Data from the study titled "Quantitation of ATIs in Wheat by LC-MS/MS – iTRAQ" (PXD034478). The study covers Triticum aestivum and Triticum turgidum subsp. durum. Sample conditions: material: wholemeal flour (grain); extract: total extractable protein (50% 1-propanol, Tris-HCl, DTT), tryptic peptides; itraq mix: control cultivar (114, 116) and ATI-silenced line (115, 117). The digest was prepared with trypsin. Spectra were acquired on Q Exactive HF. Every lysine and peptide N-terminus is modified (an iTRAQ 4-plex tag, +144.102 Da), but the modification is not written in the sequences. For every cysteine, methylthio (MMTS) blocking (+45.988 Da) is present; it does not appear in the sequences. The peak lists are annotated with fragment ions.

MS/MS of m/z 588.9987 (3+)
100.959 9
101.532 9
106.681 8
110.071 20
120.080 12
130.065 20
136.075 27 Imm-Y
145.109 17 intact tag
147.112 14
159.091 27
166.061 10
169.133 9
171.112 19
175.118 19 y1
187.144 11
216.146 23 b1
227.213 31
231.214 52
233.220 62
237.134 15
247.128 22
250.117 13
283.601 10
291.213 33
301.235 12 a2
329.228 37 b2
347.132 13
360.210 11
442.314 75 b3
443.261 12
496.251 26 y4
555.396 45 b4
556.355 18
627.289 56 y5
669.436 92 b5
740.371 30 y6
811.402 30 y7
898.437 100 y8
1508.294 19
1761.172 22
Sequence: AILLNPTSAIMYGTR (confidence 0.99)
PTMs: only the fixed ones; Molecular formula: C76[13C]3H133N20[15N]O22S; Error: +1.0 ppm; Bond coverage: 11 of 14; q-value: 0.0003